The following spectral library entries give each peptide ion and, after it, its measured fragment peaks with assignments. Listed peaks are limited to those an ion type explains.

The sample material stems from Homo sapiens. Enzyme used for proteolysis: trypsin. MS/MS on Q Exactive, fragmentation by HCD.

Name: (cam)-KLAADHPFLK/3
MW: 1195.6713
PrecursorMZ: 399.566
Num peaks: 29
110.072 82 imm. H
115.087 6 AA-CO internal
120.081 21 imm. F
129.103 57 y1-H2O
130.087 38 y1-NH3
141.102 100 b2-H2O++
143.081 4 AA internal
147.113 41 y1
157.134 20 LA-CO internal
185.129 19 LA internal
186.124 30 b1
212.140 14 b4-H2O++
217.134 17 PF-CO internal
235.120 4 HP internal
242.187 5 y2-H2O
245.129 25 PF internal
252.663 11 y4++
253.095 5 DH internal
260.197 20 y2
358.214 7 PFL internal
395.167 6 AADH internal
407.266 11 y3
449.743 7 y8++
504.319 28 y4
556.311 8 b5
641.379 4 y5
693.370 6 b6
827.441 6 y7
898.487 4 y8
Probability: 85%

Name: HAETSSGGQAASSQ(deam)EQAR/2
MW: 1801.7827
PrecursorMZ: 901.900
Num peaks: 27
110.071 68 imm. H
175.119 10 y1
181.109 25 a2
209.103 100 b2
320.135 25 b3-H2O
338.147 20 b3
374.216 4 y3
421.184 3 b4-H2O
439.194 11 b4
503.257 4 y4
508.217 3 b5-H2O
526.226 10 b5
727.304 4 b8
806.367 11 y7
855.364 9 b9
877.409 9 y8
892.892 13 precursor-H2O++
926.404 4 b10
948.434 15 y9
997.436 9 b11
1190.529 17 y12
1277.572 11 y13
1364.614 19 y14
1465.647 20 y15
1576.693 3 y16-H2O
1594.699 29 y16
1665.733 8 y17
Probability: 95%

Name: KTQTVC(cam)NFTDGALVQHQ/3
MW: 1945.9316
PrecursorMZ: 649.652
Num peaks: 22
101.071 21 imm. Q
110.071 46 imm. H
120.081 100 imm. F
129.066 7 y1-H2O
133.043 18 imm. C(cam)
147.077 14 y1
212.139 7 b2-H2O
213.123 8 b2-NH3
230.150 14 b2
242.150 10 GAL internal
244.094 10 DGA internal
266.125 8 y2-H2O
274.102 8 TDG internal
284.136 42 y2
394.182 10 y3-H2O
395.169 14 y3-NH3
511.261 20 y4
624.347 11 y5
752.407 14 y7
832.396 16 b7
867.434 12 y8
968.480 10 y9
Probability: 99%